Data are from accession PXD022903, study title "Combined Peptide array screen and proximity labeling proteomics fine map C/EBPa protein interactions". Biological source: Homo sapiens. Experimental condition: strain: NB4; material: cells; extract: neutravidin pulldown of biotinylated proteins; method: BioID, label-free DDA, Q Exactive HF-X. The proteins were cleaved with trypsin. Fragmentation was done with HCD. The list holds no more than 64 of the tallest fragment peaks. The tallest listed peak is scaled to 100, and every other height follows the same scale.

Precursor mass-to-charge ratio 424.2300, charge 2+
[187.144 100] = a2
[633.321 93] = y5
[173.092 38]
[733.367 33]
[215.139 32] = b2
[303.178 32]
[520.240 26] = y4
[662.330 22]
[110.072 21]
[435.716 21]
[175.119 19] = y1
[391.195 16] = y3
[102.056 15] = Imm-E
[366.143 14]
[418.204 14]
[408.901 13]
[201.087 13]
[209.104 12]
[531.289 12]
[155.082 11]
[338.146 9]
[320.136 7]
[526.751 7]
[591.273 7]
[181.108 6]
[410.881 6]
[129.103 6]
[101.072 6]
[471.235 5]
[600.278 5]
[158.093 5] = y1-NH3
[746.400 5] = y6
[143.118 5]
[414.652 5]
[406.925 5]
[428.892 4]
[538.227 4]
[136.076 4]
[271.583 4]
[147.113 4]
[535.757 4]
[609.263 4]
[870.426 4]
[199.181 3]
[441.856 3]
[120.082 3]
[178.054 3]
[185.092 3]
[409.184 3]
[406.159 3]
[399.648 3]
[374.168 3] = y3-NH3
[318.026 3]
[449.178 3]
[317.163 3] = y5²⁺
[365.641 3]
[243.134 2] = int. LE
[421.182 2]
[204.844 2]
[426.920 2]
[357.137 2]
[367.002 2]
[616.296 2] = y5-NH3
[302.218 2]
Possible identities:
#1 TLLESER (98%)
PTMs: none
Share of listed intensity explained: 44%
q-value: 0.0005